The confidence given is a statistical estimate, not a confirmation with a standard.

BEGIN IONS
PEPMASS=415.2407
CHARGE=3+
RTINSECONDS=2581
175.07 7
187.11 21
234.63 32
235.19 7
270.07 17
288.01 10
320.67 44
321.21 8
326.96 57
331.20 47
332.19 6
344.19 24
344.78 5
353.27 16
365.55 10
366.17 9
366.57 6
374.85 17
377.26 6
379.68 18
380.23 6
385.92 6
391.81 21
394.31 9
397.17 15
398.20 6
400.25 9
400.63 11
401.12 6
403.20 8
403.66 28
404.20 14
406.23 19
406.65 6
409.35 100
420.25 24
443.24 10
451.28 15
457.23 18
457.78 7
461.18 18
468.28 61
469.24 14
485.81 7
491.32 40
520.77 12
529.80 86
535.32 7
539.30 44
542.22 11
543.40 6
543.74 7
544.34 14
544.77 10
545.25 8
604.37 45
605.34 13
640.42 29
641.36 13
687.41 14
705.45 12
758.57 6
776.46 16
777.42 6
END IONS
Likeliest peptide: [TMTpro]-DALTAHGVR, 99%
Modified residues: a TMTpro tag on the N-terminus
Elemental formula: C47[13C]7H91N15[15N]2O16
Matched intensity: 54%
Bond coverage: 8 of 8
Protein: D-alanyl-D-alanine carboxypeptidase (KY5_3125c, A0A291Q9J2)
Position in protein: 290-298
Taxon: Streptomyces formicae
Order taken from the database: none
Fragment matches: {"175.07": "y1", "331.20": "y3", "468.28": "y4", "234.63": "y4(2+)", "539.30": "y5", "640.42": "y6", "320.67": "y6(2+)", "377.26": "y7(2+)", "420.25": "b1", "491.32": "b2", "604.37": "b3", "705.45": "b4", "353.27": "b4(2+)", "776.46": "b5", "457.23": "b6(2+)", "485.81": "b7(2+)", "535.32": "b8(2+)", "451.28": "y4-NH3", "687.41": "b4-H2O", "344.19": "b4-H2O(2+)", "409.35": "prec-H2O(3+)", "469.24": "y4+i", "605.34": "b3+i", "641.36": "y6+i", "777.42": "b5+i"}

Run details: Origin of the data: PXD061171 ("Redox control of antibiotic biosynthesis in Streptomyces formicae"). Biological source: Streptomyces formicae. The peptides come from proteins digested with trypsin. The fragmentation method was CID, and the measurements were made on Orbitrap Eclipse. The fragment scans are low resolution (about ±0.5 m/z).